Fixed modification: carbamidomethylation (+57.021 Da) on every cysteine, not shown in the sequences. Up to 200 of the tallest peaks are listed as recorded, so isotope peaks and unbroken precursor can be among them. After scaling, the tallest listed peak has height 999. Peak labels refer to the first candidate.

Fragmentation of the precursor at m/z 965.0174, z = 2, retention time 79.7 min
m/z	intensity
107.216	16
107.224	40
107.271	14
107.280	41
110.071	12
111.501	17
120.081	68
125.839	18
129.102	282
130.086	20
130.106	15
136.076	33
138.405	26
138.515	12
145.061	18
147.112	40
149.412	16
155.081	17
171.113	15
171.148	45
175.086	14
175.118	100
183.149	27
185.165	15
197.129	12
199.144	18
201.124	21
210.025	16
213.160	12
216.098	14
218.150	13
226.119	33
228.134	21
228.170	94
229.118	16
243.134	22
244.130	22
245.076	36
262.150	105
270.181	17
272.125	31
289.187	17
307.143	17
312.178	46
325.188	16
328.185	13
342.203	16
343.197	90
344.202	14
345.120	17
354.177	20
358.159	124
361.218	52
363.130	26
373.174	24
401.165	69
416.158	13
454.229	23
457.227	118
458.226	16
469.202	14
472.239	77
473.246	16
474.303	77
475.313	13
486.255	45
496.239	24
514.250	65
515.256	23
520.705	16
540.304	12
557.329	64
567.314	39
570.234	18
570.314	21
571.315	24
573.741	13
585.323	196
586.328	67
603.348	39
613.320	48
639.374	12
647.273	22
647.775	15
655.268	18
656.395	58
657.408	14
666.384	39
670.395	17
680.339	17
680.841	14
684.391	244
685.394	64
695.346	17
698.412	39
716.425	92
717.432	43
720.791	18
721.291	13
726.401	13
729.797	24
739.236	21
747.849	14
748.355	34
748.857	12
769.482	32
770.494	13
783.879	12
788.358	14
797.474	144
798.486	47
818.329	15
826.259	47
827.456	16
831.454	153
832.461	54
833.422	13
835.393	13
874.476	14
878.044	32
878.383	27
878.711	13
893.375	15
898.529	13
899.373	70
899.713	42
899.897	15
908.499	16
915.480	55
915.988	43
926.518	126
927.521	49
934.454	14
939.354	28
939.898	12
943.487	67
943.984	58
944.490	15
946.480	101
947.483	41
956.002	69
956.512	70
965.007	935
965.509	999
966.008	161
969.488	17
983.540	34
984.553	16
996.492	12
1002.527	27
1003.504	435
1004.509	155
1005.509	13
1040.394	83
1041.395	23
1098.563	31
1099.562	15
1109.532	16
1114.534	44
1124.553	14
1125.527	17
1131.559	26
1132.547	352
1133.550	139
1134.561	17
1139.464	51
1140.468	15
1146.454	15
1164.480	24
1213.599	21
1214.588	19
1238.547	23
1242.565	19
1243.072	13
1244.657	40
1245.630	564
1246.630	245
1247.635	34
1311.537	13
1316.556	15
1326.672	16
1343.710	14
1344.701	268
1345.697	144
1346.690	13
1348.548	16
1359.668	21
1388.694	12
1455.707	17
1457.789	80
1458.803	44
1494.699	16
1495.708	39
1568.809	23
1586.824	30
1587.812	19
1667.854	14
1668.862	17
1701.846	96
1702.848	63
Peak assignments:
y1 +R: 175.118
y2 +S: 262.150
y3 +V: 361.218
y4 +L: 474.303
y5 +E: 603.348
y6 +I: 716.425
y7 +D: 831.454
y8 +N(deam): 946.480
y9 +G: 1003.504
y10 +E: 1132.547
y11 +L: 1245.630
y12 +V: 1344.701
y13 +L: 1457.789
y14 +E: 1586.824
y15 +D: 1701.846
y16^2+ +K: 915.480
b2 +VK: 228.170
b3 +D: 343.197
b4 +E: 472.239
b5 +L: 585.323
b6 +V: 684.391
b7 +L: 797.474
b8 +E: 926.518
b9 +G: 983.540
b10 +N(deam): 1098.563
b11 +D: 1213.599
b12 +I: 1326.672
b13 +E: 1455.707
b14 +L: 1568.809
b15 +V: 1667.854
y6-18: 698.412
y10-18: 1114.534
b3-18: 325.188
b4-18: 454.229
b5-18: 567.314
b6-18: 666.384
b8-18: 908.499
a5: 557.329
a6: 656.395
a7: 769.482
parent-18^2+: 956.002
parent^2+: 965.007
internal-LV-28: 185.165
internal-DI-28: 201.124
internal-LV: 213.160
internal-DI: 229.118
internal-EL: 243.134
internal-KD: 244.130
internal-DE: 245.076
internal-ELV: 342.203
internal-DEL: 358.159
internal-KDE: 373.174
internal-GN(deam)DI: 401.165
internal-DELV: 457.227
internal-KDEL: 486.255
b3 isotope: 344.202
internal-DELV isotope: 458.226
b4 isotope: 473.246
b5 isotope: 586.328
b6 isotope: 685.394
y6 isotope: 717.432
y7 isotope: 832.461
y16^2+ isotope: 915.988
b8 isotope: 927.521
y8 isotope: 947.483
parent^2+ isotope: 965.509
parent^2+ 2nd isotope: 966.008
y9 isotope: 1004.509
y9 2nd isotope: 1005.509
b10 isotope: 1099.562
y10 isotope: 1133.550
y10 2nd isotope: 1134.561
y11 isotope: 1246.630
y11 2nd isotope: 1247.635
y12 isotope: 1345.697
y12 2nd isotope: 1346.690
y13 isotope: 1458.803
b15 isotope: 1668.862
y15 isotope: 1702.848
Potential peptides:
1. VKDELVLEGN(deam)DIELVSR	probable, 90%
Elemental formula: C83H141N21O31 | Calculated monoisotopic mass: 1928.0102 Da | Matched intensity: 73% | Bonds covered: 16 of 16 | Protein's organism: Marchantia polymorpha | Residues whose order the peaks leave open: none

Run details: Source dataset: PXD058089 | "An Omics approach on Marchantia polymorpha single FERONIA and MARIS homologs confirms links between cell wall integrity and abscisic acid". Taxonomy: Marchantia polymorpha. Sample details: run type: fraction series; material: thallus with rhizoids; pooled conditions: Tak-1, Tak-2, Mpfer-1, Mpmri-1; extract: strong cation exchange fractionation; fraction: SCX fraction 7. The digest was prepared with trypsin. Spectra were acquired by HCD fragmentation; the instrument was Q Exactive Plus.